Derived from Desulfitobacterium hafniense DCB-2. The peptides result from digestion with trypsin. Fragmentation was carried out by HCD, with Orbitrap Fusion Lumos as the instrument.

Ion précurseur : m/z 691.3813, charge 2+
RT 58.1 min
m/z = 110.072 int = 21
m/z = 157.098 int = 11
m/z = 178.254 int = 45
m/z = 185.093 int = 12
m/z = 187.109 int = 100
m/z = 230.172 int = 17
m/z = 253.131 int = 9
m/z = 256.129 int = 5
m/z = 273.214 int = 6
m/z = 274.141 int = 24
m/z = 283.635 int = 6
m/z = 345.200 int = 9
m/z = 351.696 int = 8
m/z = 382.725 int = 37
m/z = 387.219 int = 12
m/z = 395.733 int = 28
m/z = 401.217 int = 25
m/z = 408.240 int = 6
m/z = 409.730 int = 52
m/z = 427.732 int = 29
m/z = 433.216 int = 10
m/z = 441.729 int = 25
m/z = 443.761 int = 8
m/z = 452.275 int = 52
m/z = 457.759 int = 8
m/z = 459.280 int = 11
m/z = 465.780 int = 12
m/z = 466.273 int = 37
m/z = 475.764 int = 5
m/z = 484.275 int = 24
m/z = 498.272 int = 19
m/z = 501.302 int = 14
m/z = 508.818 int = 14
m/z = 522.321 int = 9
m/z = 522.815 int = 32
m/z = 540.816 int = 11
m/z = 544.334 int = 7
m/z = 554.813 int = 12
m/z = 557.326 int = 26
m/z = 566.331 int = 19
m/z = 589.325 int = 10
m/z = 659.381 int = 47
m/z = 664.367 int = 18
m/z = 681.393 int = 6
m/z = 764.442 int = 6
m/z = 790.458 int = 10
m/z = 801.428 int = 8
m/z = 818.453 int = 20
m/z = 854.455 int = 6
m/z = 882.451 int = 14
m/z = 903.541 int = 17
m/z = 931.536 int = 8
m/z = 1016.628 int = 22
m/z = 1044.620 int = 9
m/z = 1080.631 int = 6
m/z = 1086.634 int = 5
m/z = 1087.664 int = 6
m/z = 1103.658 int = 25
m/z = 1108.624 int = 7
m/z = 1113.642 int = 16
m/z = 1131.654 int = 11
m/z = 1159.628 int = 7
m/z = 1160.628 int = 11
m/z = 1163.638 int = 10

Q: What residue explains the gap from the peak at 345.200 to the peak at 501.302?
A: The distance between the peaks is 156.102, which fits the residue mass of arginine (R), 156.101.

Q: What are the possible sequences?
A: (+229.16)-DRPM(+15.99)HILSPA
Reliability: highly likely, 85%
Alternatives: (+229.16)-DRPMH(+15.99)ILSPA (less likely, 5%); (+229.16)-DRP(+15.99)MHILSPA (less likely, 5%)

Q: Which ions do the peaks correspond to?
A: 187.109 = y2; 274.141 = y3; 345.200 = b1; 501.302 = b2; 882.451 = b5; 441.729 = b5^2; 498.272 = b6^2; 1108.624 = b7; 554.813 = b7^2; 256.129 = y3-18; 484.275 = b2-17; 681.393 = b4-64; 818.453 = b5-64; 433.216 = b5-17^2; 931.536 = b6-64; 1044.620 = b7-64; 1131.654 = b8-64; 589.325 = b8-18^2; 854.455 = a5; 1080.631 = a7; 659.381 = precursor-64^2; 110.072 = H immonium; 230.172 = whole tag

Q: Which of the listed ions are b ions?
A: b1, b2, b5, b6 and b7.

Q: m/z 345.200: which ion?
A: The peak at m/z 345.200 is assigned to b1, which represents the first residue (D), charge 1+.

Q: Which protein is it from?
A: 4Fe-4S ferredoxin-type domain-containing protein (Dhaf_2910, B8FYL0), residues 144 to 153.

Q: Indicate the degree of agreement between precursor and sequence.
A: Since the calculated m/z is 691.3766, the error works out to +6.8 ppm.